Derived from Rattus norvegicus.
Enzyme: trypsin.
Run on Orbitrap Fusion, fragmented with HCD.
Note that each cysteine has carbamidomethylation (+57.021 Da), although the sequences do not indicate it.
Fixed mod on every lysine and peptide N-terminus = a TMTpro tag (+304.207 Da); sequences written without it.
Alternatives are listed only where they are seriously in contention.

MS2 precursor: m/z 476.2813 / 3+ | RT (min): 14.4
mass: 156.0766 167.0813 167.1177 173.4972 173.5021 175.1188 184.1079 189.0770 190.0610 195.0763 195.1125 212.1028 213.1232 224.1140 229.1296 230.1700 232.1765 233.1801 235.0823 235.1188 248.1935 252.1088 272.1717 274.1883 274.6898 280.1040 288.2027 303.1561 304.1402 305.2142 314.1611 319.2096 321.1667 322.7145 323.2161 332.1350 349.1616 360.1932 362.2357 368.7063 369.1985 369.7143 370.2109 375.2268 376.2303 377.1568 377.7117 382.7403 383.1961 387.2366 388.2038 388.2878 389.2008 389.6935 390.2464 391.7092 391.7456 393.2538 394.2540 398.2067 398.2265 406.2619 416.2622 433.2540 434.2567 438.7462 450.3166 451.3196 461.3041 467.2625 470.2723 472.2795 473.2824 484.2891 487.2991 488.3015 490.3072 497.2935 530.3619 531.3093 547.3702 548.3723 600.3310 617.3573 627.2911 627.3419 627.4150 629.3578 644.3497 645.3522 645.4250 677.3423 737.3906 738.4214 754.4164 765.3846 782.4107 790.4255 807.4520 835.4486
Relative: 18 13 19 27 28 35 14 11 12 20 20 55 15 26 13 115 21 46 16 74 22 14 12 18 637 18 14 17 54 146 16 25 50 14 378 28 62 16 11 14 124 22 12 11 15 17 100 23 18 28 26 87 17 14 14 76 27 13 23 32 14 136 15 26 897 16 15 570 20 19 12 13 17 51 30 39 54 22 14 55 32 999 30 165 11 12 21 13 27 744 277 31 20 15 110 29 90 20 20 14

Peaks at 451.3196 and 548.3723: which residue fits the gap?
The gap amounts to 97.0527; the matching residue is proline (P) at residue mass 97.0528.

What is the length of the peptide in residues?
It has 7 residues.

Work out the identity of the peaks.
167.1177: int(PP-CO); 184.1079: int(PN-CO); 195.1125: int(PP); 212.1028: int(PN); 224.1140: int(NH-CO); 235.1188: int(HP); 252.1088: int(NH); 274.6898: y2^2; 305.2142: intact tag; 323.2161: y3^2; 349.1616: int(PNH); 383.1961: b4-NH3^2; 391.7092: b4^2; 391.7456: y4^2; 406.2619: a1; 434.2567: b1; 451.3196: y1; 470.2723: p-H2O^3; 497.2935: y6^2; 530.3619: y2-H2O; 531.3093: b2; 548.3723: y2; 617.3573: a3; 627.3419: b3-H2O; 627.4150: y3-H2O; 645.3522: b3; 645.4250: y3; 754.4164: a4; 765.3846: b4-NH3; 782.4107: b4

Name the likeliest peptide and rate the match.
EPNHPPK
Reliability: secure

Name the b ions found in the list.
b1, b2, b3 and b4.

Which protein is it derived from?
Leucine zipper putative tumor suppressor 3 (Lzts3, Q8K1Q4), residues 169 to 175.

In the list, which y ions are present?
y1, y2, y3, y4 and y6.

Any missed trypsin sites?
No missed cleavages.